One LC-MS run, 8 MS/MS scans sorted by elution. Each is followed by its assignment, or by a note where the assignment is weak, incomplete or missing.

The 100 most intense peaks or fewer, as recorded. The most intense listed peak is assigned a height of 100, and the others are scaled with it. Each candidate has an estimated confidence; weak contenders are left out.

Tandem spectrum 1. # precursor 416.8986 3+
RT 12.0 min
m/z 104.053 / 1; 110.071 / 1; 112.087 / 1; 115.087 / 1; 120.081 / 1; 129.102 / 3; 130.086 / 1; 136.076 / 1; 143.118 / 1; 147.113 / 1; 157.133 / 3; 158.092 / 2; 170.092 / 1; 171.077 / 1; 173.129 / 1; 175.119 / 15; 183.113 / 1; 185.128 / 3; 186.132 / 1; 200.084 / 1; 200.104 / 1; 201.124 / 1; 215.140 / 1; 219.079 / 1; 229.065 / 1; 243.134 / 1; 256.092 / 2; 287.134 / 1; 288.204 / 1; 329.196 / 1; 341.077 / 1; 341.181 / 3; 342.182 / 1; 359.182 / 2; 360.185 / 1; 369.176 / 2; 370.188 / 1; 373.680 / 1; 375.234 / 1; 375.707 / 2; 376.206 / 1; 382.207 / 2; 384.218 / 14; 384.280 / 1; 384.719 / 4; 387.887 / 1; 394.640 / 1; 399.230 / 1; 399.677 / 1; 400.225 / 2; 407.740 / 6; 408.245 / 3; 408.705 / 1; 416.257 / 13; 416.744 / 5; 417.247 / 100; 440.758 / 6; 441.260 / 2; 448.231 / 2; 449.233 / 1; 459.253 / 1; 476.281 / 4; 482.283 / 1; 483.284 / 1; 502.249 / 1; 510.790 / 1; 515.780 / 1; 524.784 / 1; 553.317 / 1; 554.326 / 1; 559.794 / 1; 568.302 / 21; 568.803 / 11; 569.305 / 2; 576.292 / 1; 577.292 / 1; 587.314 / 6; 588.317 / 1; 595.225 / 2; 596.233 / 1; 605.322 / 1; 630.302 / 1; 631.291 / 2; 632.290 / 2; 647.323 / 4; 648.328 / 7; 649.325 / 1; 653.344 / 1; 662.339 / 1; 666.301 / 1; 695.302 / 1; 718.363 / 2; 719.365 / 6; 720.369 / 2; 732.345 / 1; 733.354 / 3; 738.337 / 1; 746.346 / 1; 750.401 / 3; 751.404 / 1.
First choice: unassigned

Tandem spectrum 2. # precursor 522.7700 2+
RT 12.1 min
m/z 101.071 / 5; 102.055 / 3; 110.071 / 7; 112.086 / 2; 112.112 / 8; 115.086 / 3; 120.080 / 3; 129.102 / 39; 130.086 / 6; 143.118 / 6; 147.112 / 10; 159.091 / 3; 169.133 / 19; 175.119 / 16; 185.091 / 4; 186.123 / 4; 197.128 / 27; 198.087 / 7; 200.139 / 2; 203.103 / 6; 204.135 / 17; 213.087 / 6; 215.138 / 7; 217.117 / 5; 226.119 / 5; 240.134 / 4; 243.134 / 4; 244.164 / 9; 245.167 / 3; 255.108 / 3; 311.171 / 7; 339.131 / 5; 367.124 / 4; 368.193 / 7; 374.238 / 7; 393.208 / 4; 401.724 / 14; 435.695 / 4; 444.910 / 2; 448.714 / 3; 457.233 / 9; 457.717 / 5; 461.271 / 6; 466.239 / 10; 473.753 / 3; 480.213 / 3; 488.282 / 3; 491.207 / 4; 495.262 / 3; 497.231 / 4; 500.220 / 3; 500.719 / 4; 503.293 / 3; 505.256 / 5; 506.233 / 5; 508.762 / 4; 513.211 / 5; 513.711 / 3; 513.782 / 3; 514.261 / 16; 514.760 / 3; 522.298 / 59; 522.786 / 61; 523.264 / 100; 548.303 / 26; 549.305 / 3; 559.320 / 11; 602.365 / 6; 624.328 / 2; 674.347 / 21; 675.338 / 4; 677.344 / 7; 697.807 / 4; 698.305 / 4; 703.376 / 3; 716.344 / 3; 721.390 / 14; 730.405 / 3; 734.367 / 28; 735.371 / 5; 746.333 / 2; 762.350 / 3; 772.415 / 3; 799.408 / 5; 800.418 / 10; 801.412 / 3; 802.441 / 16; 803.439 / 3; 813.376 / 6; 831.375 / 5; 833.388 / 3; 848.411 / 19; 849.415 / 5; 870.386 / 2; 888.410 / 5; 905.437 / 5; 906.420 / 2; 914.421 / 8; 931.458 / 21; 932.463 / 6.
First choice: unassigned

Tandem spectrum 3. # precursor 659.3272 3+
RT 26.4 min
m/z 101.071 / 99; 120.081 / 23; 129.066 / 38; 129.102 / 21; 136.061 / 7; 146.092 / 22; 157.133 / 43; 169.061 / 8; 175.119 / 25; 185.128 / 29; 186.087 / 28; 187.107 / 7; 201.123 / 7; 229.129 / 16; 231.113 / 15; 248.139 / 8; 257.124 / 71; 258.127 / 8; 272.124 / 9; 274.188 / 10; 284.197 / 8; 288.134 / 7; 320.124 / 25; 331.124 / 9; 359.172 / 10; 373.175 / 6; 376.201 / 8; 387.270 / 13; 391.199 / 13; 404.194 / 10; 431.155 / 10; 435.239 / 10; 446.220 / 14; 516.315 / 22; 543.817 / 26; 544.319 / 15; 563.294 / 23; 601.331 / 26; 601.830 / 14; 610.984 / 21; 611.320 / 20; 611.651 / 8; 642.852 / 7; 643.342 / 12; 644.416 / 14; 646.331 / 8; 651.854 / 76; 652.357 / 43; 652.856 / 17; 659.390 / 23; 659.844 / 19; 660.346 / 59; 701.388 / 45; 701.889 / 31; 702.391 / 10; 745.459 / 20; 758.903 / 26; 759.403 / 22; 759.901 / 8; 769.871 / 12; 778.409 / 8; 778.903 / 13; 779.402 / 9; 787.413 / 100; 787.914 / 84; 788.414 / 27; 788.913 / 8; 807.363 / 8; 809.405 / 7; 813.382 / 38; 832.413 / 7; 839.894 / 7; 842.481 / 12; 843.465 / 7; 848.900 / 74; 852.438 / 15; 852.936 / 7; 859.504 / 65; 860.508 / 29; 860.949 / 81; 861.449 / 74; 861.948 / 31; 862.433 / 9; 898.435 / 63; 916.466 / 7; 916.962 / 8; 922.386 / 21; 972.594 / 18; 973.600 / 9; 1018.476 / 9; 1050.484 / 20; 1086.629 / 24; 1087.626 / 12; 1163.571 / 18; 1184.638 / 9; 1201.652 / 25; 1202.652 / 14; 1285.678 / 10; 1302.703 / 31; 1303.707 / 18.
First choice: no peptide assigned

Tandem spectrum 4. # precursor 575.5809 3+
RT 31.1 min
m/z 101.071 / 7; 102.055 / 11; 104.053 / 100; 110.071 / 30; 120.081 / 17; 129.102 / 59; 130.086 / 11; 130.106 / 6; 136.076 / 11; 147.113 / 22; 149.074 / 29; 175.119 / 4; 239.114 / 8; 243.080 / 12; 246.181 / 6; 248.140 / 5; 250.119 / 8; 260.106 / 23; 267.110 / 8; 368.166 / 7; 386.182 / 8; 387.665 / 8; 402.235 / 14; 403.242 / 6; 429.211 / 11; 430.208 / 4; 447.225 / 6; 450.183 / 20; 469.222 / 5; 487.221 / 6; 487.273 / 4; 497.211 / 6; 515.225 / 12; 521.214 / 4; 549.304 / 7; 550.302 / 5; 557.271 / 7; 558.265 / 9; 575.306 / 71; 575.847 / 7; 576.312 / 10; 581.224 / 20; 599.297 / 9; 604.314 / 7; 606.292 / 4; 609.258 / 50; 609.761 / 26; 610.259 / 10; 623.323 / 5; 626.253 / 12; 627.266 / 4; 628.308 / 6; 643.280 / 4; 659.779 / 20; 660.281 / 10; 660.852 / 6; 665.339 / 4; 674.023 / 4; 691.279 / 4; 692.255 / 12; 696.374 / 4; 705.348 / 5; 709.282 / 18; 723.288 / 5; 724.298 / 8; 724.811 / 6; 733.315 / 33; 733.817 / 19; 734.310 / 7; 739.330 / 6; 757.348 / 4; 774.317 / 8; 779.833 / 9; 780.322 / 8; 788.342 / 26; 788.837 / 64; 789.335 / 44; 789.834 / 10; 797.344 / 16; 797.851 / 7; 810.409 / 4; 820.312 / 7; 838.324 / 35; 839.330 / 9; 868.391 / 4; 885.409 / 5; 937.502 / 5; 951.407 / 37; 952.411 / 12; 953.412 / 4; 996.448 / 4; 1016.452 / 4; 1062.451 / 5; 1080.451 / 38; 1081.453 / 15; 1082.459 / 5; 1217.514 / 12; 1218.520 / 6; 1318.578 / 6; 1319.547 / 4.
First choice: no confident match

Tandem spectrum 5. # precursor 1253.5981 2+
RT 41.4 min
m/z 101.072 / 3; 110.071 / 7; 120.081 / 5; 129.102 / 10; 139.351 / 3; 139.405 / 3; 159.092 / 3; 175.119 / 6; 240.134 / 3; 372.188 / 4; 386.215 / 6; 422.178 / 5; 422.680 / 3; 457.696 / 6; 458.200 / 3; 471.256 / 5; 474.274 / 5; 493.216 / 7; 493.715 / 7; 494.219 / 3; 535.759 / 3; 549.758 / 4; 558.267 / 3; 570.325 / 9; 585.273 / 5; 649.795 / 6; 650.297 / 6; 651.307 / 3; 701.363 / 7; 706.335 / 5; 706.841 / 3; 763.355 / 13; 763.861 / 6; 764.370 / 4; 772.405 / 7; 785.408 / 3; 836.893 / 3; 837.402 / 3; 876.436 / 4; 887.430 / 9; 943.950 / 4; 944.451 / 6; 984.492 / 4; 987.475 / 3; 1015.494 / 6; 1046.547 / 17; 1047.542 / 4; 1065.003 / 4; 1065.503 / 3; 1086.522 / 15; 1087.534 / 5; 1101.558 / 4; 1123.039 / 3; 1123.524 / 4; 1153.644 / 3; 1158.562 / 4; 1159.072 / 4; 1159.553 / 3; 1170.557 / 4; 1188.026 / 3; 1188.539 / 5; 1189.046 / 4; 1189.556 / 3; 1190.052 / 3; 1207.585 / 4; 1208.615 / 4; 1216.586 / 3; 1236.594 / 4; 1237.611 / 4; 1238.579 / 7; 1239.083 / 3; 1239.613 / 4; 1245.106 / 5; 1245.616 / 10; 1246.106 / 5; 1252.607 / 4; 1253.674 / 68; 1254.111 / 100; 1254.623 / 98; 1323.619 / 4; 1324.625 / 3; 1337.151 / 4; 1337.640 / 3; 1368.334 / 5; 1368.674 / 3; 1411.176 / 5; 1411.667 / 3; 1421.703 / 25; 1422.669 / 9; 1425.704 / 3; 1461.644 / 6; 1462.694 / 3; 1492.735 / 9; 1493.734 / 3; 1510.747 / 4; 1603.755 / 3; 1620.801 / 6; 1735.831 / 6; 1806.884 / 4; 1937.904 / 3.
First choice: no peptide assigned

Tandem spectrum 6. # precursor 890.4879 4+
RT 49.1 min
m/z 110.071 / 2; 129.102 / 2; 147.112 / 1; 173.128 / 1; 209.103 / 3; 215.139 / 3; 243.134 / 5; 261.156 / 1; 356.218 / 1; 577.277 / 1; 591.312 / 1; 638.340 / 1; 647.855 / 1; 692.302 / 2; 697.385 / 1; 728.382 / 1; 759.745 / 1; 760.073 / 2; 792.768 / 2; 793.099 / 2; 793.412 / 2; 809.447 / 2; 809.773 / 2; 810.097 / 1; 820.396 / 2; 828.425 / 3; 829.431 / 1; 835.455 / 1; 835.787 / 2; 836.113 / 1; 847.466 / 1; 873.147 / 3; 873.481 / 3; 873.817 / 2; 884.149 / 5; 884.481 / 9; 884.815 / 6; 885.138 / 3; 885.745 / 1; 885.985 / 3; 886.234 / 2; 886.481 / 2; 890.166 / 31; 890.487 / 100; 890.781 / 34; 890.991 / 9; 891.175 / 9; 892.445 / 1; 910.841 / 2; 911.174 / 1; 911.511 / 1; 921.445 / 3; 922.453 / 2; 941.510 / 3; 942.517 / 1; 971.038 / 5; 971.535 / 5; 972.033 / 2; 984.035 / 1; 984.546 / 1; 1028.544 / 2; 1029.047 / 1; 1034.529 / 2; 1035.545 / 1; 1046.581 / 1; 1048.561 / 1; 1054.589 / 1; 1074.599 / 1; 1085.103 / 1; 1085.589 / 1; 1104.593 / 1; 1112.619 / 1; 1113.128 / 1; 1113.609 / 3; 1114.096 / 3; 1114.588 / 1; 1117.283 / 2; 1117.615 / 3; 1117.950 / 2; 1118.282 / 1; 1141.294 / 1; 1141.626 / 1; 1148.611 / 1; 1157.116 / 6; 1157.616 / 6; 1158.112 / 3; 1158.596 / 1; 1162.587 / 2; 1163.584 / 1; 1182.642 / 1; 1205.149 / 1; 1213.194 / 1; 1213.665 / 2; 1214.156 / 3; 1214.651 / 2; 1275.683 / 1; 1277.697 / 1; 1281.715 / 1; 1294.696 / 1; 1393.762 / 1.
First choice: unidentified
Seems to contain ions of: ELLSGLDPERALVLQLTKDMANGGK/3 at m/z 890.15, with y1 147.112, b2 243.134, y3 261.156, b3 356.218, y6 577.277, y7 692.302, b7 728.382, y8 820.396, y9 921.445, y10 1034.529, y11 1162.587, b12 1294.696, b13 1393.762

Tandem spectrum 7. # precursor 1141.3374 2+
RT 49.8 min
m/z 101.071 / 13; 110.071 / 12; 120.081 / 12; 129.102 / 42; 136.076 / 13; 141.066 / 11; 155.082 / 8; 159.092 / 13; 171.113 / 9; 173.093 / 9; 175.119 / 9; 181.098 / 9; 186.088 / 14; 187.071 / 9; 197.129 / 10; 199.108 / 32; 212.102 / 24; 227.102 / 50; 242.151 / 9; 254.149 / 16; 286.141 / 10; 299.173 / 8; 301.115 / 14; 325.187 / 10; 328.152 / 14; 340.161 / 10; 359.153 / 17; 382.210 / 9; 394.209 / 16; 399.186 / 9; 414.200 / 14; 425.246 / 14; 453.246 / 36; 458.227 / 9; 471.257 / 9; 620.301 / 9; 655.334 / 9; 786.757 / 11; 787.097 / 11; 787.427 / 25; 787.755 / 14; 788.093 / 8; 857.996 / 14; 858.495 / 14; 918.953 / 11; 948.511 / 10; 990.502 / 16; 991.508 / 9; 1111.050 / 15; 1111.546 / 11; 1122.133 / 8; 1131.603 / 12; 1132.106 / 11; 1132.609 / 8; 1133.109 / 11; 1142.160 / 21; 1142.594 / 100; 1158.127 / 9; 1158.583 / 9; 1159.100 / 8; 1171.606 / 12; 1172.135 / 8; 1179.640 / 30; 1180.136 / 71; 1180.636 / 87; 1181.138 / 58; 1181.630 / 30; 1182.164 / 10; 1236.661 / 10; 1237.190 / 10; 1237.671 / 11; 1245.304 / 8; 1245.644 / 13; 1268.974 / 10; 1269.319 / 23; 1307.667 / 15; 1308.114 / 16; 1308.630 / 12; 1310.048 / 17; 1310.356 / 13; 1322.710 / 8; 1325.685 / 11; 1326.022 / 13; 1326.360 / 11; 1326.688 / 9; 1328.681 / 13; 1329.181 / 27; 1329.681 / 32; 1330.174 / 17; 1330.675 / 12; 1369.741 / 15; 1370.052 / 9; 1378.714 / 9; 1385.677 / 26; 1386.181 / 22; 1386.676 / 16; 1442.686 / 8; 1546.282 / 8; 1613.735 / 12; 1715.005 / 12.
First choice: not identified

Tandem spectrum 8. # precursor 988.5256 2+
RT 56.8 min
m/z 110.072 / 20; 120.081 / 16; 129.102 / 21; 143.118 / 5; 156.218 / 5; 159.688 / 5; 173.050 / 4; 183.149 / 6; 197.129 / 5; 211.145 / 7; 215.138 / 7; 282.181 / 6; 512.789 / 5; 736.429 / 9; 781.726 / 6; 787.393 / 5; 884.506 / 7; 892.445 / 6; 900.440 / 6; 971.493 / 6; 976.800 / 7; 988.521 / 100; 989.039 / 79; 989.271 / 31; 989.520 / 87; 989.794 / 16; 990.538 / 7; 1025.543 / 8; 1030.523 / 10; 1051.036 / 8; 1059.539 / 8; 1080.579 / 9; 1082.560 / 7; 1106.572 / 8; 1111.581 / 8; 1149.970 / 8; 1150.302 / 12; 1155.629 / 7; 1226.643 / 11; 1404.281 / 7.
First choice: no peptide assigned

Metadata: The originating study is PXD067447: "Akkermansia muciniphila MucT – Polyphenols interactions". The analysed material came from Akkermansia muciniphila ATCC BAA-835. Experimental condition: strain: MucT (ATCC BAA-835); material: cells; medium: basal medium; treatment: vehicle control; time: 12 h. Digest: trypsin. Recorded with HCD fragmentation (instrument: Orbitrap Exploris 480).